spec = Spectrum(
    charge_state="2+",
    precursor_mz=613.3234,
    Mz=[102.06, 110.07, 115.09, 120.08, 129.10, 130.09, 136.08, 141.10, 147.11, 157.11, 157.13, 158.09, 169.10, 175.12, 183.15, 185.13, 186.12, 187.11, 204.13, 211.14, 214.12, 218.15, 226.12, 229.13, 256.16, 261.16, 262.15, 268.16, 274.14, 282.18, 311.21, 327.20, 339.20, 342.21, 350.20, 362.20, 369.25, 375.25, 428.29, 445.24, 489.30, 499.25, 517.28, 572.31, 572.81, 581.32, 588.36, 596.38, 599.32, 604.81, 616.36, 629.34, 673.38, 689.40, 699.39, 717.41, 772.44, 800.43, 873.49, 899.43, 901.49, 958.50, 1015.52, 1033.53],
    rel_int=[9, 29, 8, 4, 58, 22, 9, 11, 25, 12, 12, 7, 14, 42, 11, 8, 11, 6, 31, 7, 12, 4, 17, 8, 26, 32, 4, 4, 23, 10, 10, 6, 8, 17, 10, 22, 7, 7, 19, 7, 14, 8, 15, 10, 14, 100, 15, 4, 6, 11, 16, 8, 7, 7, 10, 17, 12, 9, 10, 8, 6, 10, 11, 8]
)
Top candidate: RFVNVTM[Oxidation]TGGK (almost certain, 99%)
Modified residues: oxidation on M7 | Molecular formula: C52H88N16O16S | Theoretical neutral mass: 1224.6285 Da | Precursor error: +3.1 ppm | Matched intensity: 48% | Cleavages seen: 7 of 10 | From protein: 40S ribosomal protein S30 (NCU09089, V5INR8) | Protein's organism: Neurospora crassa | Precursor neutral mass: 1224.632 Da | Stretches of unproven order: R1-N4
Peak identities: immonium F at 120.08 | y1-H2O at 129.10 | y1-NH3 at 130.09 | y1 at 147.11 | y2-H2O at 186.12 | y2-NH3 at 187.11 | y2 at 204.13 | y3 at 261.16 | b6-H2O++ at 350.20 | y4 at 362.20 | a3 at 375.25 | y5-CH4SO at 445.24 | a4 at 489.30 | b4 at 517.28 | parent-CH4SO++ at 581.32 | a5 at 588.36 | b5-NH3 at 599.32 | parent-NH3++ at 604.81 | b5 at 616.36 | b6-H2O at 699.39 | b6 at 717.41 | b8-CH4SO at 901.49

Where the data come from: In terms of species, the sample is from Neurospora crassa. Sample conditions: strain: FGSC 2489; genotype: wild type; medium: Vogel's salts, pre-grown on 2% sucrose; treatment: glucomannodextrins; dose: 2 mM; time: 2 minute. Proteins were digested with trypsin. The experiment used Q Exactive as its mass spectrometer.